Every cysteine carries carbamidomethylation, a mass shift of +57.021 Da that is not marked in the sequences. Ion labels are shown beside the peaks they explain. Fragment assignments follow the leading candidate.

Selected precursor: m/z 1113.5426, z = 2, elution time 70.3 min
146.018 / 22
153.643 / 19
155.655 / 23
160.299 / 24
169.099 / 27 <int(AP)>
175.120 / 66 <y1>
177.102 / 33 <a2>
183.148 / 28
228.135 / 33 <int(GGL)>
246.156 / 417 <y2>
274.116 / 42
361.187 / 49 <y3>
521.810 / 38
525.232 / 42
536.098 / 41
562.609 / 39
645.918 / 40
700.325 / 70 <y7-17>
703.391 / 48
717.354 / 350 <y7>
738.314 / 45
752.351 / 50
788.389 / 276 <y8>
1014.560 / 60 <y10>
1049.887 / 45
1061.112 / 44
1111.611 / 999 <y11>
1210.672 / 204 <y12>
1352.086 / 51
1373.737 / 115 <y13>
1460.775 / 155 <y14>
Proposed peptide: GFCSSGGLSYVPLIAPATSDAR
Certainty: high, 90%
Monoisotopic mass: 2225.0787 Da; Precursor mass error: -3.6 ppm; Intensity explained: 82%; Backbone bonds with an ion: 10 of 21; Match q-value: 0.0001; Protein's organism: Madurella mycetomatis

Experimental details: The sample was obtained from Madurella mycetomatis. Conditions of this sample: strain: MM55; material: mycelia; treatment: iron limitation; time: 7 days; medium: iron-deplete yeast nitrogen base with glucose and glutamine, pH 6.5; extract: SDS lysate, FASP tryptic digest. The proteins had been digested by trypsin. The peptide ions were fragmented by HCD; the mass spectrometer was Q Exactive.